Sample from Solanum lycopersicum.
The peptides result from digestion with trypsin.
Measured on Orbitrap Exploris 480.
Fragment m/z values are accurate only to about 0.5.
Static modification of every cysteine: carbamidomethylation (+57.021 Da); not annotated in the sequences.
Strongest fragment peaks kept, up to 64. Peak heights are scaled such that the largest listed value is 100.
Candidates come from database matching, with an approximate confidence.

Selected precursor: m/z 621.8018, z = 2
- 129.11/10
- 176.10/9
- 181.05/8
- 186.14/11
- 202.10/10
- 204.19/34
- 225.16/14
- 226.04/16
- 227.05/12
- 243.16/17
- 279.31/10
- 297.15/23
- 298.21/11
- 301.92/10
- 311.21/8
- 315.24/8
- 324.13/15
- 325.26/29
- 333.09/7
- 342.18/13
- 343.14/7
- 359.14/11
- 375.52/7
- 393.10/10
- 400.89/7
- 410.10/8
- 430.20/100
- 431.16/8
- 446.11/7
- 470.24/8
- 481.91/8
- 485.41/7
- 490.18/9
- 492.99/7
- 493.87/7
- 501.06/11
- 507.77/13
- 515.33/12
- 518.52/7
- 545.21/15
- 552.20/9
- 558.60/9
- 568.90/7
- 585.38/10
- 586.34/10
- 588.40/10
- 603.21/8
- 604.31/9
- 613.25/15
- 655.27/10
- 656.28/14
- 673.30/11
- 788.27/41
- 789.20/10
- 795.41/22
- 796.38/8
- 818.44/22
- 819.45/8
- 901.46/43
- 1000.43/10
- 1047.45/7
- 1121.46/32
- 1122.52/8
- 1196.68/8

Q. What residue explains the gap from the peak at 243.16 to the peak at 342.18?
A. A gap of 99.02 fits valine (V), residue mass 99.07.

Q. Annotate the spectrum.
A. y1-H2O at 129.11 | y2-H2O at 186.14 | y2 at 204.19 | b2-H2O at 225.16 | b2-NH3 at 226.04 | b2 at 243.16 | y3-H2O at 315.24 | b3-H2O at 324.13 | b3-NH3 at 325.26 | y3 at 333.09 | b3 at 342.18 | y4 at 430.20 | y4 M+1 at 431.16 | y5 at 545.21 | b5-H2O at 552.20 | y6-H2O at 655.27 | y6-NH3 at 656.28 | y6 at 673.30 | y7 at 788.27 | y7 M+1 at 789.20 | b7-H2O at 795.41 | y8 at 901.46 | y9 at 1000.43

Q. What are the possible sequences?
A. QNVIDQDPEGK - 99%

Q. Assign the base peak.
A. Identity of m/z 430.20: y4 - the last 4 residues (PEGK), charge 1+.

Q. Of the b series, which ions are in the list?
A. b2 and b3.